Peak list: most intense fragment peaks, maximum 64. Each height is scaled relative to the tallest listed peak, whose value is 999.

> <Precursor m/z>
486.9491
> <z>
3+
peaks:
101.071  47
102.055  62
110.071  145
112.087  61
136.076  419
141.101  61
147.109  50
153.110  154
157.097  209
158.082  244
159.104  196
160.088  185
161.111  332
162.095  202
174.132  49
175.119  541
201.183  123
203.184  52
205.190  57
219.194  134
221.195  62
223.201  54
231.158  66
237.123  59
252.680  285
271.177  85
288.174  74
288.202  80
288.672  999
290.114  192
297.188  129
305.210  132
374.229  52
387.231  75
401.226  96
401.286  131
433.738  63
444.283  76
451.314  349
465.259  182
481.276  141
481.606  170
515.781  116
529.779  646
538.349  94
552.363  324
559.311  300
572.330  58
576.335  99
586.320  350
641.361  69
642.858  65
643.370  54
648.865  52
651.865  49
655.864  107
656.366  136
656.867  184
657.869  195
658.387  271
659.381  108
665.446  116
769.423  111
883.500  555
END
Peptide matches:
  (itraq8)-RDPQQELLR, 99%
Molecular formula: C55[13C]7H107N20[15N]O19
Calculated monoisotopic mass: 1457.8257 Da
Mass error: -0.2 ppm
From protein: MIF4G-like type 1 domain-containing protein (PTTT1_LOCUS51482, A0A8J9SFS0)
Precursor neutral mass: 1457.825 Da
Peak labels:
ion	m/z
imm. Q	101.071
imm. E	102.055
imm. R-NH3	112.087
y1	175.119
b1^2	231.158
y2-NH3	271.177
y2	288.202
b2^2	288.672
whole tag	305.210
b4^2	401.226
y3	401.286
y7-NH3^2	433.738
b5^2	465.259
prec-NH3^3	481.276
prec-NH3^3+i	481.606
b6^2	529.779
b2-NH3	559.311
b2	576.335
b7^2	586.320
y5-NH3	641.361
b8^2	642.858
b3-NH3	656.366
y5	658.387
y6-NH3	769.423
y7	883.500

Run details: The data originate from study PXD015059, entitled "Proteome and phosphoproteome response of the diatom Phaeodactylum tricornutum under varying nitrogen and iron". The sample was sourced from Phaeodactylum tricornutum. The digesting enzyme was trypsin. Measured on LTQ Orbitrap Velos.